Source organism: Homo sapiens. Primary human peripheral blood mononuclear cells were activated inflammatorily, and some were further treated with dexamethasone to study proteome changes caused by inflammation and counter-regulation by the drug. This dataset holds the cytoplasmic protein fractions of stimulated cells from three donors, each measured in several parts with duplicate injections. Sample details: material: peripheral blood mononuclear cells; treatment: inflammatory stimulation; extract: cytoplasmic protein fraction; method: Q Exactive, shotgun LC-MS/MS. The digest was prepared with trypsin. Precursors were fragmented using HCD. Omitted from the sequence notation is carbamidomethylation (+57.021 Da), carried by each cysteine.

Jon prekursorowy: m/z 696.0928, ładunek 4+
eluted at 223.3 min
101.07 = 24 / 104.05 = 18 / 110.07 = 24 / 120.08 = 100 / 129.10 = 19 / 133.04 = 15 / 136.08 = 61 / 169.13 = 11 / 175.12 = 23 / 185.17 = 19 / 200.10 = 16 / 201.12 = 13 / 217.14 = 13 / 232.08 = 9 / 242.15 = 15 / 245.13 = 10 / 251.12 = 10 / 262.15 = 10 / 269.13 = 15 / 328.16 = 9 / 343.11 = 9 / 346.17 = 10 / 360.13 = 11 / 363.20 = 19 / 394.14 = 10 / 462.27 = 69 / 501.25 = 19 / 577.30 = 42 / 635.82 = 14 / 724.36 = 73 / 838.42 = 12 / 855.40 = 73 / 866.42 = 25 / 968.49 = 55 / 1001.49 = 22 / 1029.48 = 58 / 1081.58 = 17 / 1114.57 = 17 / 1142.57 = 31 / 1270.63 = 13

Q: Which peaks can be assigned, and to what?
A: 175.12 is y1 +R, 262.15 is y2 +S, 363.20 is y3 +T, 462.27 is y4 +V, 577.30 is y5 +D, 724.36 is y6 +F, 855.40 is y7 +M, 968.49 is y8 +I, 1081.58 is y9 +I, 866.42 is b8, 1029.48 is b9 +Y, 1142.57 is b10 +I, 1270.63 is b11 +Q, 635.82 is b11++, 346.17 is y3-NH3, 838.42 is a8, 1001.49 is a9, 1114.57 is a10, 200.10 is internal-QA, 201.12 is internal-VT, 232.08 is internal-CA, 242.15 is internal-IQ, 328.16 is internal-QAQ, 360.13 is internal-AQC, 394.14 is internal-MFD, 101.07 is immonium Q, 104.05 is immonium M, 120.08 is immonium F, 133.04 is immonium C(cam), 136.08 is immonium Y

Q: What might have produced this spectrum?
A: FGGLRDGYYIQAQCAIIMFDVTSR
Chance of being right: 99%

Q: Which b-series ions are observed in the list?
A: b8, b9, b10 and b11.